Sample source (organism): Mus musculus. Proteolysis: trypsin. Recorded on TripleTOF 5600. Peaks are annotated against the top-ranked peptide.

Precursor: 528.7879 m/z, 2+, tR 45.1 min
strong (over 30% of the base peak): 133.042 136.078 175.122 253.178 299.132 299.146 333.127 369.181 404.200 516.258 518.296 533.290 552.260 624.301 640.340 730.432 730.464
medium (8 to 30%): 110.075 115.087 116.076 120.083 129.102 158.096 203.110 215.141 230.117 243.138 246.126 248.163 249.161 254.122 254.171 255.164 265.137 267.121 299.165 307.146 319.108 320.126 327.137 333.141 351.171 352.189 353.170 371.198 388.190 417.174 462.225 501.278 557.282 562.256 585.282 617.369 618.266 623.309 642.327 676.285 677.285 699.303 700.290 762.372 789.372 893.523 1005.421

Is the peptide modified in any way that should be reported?
No.

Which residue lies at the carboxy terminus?
Arginine [R].

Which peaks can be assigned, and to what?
{"y1 +R": 175.122, "y4 +LTE": 518.296, "y5 +V": 617.369, "y6 +L": 730.432, "y7 +Y": 893.523, "b2 +YY": 327.137, "y1-NH3": 158.096, "y3-NH3": 388.190, "y4-NH3": 501.278, "a2": 299.146, "imm. Y": 136.078}

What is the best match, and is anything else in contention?
YYLVLTER (firm)

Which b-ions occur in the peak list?
b2.

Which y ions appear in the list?
y1, y4, y5, y6 and y7.

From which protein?
Dynein regulatory complex protein 1 (Drc1, Q3USS3), residues 700 to 707.